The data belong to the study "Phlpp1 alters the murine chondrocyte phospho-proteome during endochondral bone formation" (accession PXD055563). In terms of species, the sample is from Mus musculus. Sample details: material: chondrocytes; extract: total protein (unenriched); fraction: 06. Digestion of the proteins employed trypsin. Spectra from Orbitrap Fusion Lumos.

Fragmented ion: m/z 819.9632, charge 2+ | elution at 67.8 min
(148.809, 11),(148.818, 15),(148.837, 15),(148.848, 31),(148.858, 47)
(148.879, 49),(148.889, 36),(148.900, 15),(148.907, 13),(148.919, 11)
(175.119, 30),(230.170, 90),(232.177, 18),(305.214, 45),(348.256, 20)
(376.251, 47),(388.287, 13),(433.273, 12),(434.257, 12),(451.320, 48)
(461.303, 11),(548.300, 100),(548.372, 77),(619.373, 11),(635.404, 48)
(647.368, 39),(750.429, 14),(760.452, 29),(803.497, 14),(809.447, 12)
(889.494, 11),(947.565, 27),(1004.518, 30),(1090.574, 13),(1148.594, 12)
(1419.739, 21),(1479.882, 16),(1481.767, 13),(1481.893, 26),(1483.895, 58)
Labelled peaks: 305.214 cleaved tag; 348.256 a1; 376.251 b1; 433.273 b2; 451.320 y1; 548.300 b3; 548.372 y2; 619.373 a4; 635.404 y3; 647.368 b4; 750.429 y4; 760.452 b5; 889.494 b6; 1004.518 b7
Best match: (tmtpro)-AGDVLEDSPK(tmtpro) (confidence 0.99)
Calculated monoisotopic mass: 1637.9121 Da
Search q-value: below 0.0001
Source protein: Hepatoma-derived growth factor (Hdgf, P51859)
Residues: 158-167
Neutral mass: 1637.912 Da